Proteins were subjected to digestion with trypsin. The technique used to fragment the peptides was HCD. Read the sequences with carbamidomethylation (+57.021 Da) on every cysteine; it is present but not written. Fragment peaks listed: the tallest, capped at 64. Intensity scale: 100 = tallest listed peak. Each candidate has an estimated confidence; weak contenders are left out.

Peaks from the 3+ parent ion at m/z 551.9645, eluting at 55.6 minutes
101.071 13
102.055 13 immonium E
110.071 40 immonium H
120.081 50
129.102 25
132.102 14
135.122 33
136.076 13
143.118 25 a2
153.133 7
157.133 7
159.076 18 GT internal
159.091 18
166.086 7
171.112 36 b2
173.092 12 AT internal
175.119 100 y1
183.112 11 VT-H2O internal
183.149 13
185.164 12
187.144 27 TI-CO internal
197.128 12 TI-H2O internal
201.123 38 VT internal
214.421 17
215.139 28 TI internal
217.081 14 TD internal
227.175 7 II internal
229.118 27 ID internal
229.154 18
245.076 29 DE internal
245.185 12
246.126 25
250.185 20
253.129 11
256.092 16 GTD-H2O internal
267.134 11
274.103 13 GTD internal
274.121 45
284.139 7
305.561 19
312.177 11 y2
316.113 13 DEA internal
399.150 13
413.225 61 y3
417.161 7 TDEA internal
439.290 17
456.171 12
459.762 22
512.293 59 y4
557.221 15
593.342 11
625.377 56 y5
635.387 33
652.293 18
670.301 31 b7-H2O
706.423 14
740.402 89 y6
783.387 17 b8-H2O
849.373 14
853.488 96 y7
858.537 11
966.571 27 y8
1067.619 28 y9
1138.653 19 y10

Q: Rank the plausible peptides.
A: IGTDEATIIDIVTHR - very high

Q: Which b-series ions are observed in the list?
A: b2.